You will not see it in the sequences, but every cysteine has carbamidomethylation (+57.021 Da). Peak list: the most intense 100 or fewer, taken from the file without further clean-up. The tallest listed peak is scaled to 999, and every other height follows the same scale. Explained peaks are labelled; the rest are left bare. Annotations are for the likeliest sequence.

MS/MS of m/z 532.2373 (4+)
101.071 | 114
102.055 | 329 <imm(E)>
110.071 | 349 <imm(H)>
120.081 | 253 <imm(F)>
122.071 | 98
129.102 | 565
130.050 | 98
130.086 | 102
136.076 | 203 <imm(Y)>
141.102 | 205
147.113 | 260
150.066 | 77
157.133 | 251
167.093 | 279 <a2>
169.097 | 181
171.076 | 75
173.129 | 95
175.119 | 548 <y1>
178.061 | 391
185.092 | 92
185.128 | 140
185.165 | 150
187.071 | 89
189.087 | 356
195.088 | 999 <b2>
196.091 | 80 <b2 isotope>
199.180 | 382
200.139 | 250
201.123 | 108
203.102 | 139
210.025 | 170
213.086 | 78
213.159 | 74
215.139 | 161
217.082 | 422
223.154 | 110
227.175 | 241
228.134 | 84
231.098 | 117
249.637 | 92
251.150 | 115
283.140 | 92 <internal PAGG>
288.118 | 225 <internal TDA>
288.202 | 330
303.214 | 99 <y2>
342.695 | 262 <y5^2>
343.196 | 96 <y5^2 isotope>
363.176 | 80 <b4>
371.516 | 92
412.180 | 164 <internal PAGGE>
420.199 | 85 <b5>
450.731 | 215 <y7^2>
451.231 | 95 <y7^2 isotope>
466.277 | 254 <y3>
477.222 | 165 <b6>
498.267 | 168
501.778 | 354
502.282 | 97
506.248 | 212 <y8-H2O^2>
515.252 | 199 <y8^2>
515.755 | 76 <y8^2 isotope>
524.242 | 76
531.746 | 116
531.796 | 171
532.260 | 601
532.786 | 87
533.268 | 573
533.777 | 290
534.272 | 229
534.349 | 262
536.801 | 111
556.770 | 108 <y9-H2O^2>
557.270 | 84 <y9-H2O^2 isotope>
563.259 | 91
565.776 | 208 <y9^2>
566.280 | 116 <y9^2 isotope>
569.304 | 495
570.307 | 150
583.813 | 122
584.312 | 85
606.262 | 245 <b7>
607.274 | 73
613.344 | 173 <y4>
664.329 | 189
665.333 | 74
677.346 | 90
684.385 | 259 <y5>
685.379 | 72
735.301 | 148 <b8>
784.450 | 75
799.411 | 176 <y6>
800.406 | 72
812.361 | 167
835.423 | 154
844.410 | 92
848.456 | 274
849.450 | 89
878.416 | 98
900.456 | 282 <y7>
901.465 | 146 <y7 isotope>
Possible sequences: {"GHPAGGEENM[Oxidation]TETDAFYKR": "99%"}
PTMs: oxidation on M10; Calculated monoisotopic mass: 2124.9171 Da; Precursor mass error: +1.4 ppm; Source protein: Caspase-6 (CASP6, P55212); Organism: Homo sapiens; Neutral mass: 2124.920 Da; Order not fixed by the main ion series: G1-H2, P3-A4, N9-M10

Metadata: The sample was obtained from Homo sapiens. Sample conditions: strain: primary erythroid progenitor (CFU-E) cells; material: whole cell lysate; clinical group: healthy donor; treatment: unstimulated, growth factor deprived; method: label-free LC-MS/MS, Q Exactive. Enzyme: trypsin. Tandem mass spectra were obtained by HCD.